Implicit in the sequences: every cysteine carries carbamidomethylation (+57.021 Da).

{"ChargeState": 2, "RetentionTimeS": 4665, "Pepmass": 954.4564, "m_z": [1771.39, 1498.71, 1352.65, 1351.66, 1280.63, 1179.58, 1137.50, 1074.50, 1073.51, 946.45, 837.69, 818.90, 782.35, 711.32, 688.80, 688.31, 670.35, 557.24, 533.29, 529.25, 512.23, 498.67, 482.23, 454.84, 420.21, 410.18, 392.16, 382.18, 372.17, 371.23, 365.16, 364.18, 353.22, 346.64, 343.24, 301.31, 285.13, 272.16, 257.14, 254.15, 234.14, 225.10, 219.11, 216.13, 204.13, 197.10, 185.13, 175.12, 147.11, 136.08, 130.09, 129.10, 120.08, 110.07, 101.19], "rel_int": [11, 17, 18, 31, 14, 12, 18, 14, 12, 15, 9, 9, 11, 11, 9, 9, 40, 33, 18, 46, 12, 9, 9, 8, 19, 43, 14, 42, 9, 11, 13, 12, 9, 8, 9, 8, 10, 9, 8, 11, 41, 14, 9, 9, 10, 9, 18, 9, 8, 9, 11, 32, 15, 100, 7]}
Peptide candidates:
1. ANSHFATAFYQHLADSK [99%]
Calculated mass: 1906.8962 Da | Explained intensity: 70% | Cleavages seen: 9 of 16 | Protein: Antithrombin-III (SERPINC1, P41361) | Protein positions: 87-103 | Taxon: Bos taurus | Order taken from the database: A1-H4, A8-Q11, A14-D15
Labelled peaks: 147.11 is y1 +K, 234.14 is y2 +S, 420.21 is y4 +AD, 533.29 is y5 +L, 670.35 is y6 +H, 1179.58 is y10, 1280.63 is y11 +T, 1351.66 is y12 +A, 1498.71 is y13 +F, 410.18 is b4, 557.24 is b5 +F, 688.31 is b12 2+, 129.10 is y1-H2O, 130.09 is y1-NH3, 216.13 is y2-H2O, 392.16 is b4-H2O, 711.32 is b7-H2O, 782.35 is b8-H2O, 382.18 is a4, 529.25 is a5, 185.13 is int(LA), 197.10 is int(SH-CO), 225.10 is int(SH), 257.14 is int(HF-CO), 285.13 is int(HF), 372.17 is int(SHF), 110.07 is imm. H, 120.08 is imm. F, 136.08 is imm. Y

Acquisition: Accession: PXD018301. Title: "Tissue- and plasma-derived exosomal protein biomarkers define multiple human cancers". Species listed for the study: Homo sapiens and Mus musculus. The study profiles the proteome of exosomes and exomeres from cancer cell lines, tissue explants, plasma and other bodily fluids to find pan-exosome markers and cancer-specific exosomal protein biomarkers. Enzymatic digestion was performed using trypsin. The data were collected using HCD fragmentation.